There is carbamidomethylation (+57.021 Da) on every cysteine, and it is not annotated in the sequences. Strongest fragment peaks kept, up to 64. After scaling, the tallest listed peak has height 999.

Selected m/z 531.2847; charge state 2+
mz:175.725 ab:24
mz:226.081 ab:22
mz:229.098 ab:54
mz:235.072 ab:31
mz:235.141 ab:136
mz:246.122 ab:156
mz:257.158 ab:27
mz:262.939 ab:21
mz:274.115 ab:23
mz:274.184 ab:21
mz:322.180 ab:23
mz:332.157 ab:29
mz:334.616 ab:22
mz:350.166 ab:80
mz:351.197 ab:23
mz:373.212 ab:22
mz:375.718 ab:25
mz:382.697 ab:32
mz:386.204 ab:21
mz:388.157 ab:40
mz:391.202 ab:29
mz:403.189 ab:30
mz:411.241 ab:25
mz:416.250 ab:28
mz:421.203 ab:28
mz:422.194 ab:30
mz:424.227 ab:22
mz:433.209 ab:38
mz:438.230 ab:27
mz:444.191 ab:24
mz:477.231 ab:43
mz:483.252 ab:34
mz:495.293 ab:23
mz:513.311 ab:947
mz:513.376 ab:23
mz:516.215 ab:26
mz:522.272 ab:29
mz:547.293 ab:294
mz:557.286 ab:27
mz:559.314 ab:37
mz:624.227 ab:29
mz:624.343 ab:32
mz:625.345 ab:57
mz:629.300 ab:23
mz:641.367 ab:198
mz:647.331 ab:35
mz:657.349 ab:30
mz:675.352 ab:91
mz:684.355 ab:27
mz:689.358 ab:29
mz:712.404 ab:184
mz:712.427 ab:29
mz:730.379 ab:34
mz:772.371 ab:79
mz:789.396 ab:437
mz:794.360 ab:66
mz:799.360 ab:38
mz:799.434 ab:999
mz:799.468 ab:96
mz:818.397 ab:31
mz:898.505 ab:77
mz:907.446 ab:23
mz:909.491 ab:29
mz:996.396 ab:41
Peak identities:
416.25 → y4
513.31 → y5 +P
257.16 → y5++
641.37 → y6 +Q
712.40 → y7 +A
799.43 → y8 +S
898.51 → y9 +V
350.17 → b3 +YVS
421.20 → b4 +A
624.34 → y6-NH3
332.16 → b3-H2O
403.19 → b4-H2O
235.14 → a2
522.27 → precursor-H2O++
Peptide: YVSAQPLAGR
Match confidence: 99%
Molecular formula: C47H76N14O14; Precursor error: -11.0 ppm; Residues whose order the peaks leave open: L7-R10

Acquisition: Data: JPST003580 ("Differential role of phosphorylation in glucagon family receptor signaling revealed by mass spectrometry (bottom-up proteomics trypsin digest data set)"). The specimen is from Homo sapiens. The protease here was trypsin.